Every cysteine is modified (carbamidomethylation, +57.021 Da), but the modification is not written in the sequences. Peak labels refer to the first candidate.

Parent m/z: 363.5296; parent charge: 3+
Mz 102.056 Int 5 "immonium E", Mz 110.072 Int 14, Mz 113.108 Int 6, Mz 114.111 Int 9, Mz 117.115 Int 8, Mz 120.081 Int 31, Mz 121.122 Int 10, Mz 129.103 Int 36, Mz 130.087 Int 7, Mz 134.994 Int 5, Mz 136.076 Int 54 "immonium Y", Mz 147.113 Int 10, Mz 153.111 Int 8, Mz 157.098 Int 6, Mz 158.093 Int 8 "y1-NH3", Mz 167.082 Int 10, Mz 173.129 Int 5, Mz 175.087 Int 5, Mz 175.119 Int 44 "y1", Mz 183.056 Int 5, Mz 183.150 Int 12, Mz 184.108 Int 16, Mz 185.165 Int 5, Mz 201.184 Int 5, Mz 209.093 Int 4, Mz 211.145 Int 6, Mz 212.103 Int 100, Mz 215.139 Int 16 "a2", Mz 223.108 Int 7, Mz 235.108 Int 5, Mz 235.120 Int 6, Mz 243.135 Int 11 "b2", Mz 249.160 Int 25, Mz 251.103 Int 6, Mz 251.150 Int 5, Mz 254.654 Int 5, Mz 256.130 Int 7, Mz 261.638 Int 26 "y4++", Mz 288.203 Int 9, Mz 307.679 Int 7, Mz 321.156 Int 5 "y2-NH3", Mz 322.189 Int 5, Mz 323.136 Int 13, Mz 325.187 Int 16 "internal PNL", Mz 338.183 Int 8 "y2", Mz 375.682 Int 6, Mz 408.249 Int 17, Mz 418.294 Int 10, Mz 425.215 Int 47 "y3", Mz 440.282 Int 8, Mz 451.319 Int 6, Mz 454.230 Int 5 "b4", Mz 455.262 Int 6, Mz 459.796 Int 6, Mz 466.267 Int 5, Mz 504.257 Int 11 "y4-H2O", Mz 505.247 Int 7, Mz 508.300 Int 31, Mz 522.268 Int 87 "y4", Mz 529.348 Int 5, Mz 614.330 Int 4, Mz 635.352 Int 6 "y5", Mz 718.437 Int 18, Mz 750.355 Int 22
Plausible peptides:
- IEPNLPSYR (confidence 99%)
PTMs: none
Precursor error: +0.7 ppm
Share of listed intensity explained: 38%
Backbone bonds with an ion: 6 of 8
Source protein: Dipeptidyl peptidase 4 (DPP4, P27487)
Species: Homo sapiens
Observed mass: 1087.567 Da

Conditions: The sample derives from Homo sapiens. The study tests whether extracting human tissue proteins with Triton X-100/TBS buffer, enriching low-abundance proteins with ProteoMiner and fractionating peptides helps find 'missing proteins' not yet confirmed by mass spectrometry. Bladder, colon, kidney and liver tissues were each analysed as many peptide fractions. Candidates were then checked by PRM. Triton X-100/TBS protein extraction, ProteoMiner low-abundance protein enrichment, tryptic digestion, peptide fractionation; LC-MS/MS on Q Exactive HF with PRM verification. Sample details: material: kidney tissue; method: LC-MS/MS, Q Exactive HF. The protease used was trypsin. Spectra were acquired by HCD fragmentation.